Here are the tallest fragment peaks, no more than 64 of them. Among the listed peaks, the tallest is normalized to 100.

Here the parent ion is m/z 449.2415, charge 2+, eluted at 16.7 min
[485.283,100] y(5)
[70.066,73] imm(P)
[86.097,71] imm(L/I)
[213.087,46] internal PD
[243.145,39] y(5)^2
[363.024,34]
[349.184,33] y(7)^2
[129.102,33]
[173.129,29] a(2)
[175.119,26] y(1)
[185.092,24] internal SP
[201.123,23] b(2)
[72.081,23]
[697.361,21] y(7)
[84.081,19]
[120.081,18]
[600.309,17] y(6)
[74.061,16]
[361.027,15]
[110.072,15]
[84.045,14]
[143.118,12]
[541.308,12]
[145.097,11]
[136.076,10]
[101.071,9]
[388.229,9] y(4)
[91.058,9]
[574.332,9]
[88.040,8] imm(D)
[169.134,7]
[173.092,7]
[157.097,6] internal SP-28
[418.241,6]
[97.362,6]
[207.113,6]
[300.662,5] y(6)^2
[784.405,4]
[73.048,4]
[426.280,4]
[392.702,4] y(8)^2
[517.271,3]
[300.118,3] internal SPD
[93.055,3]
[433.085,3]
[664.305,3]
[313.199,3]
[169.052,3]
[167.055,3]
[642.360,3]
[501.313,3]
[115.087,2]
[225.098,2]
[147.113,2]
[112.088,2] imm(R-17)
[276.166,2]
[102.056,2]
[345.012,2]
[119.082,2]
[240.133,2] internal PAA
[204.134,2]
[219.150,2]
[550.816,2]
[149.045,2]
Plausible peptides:
#1 ISPDPAAAR, probability 99%
Modified residues: none; Theoretical neutral mass: 896.4716 Da; Organism: Paracoccus denitrificans; Order taken from the database: none

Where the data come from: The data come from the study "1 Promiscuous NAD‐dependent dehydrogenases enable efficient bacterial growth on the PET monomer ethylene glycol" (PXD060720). organism=Paracoccus denitrificans SD1. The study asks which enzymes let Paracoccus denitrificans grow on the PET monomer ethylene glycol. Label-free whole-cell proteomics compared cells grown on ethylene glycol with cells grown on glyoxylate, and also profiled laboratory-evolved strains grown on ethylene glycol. Sample details: material: cells. Digestion was done with trypsin. Fragmentation by HCD; spectra measured on Orbitrap Exploris 480.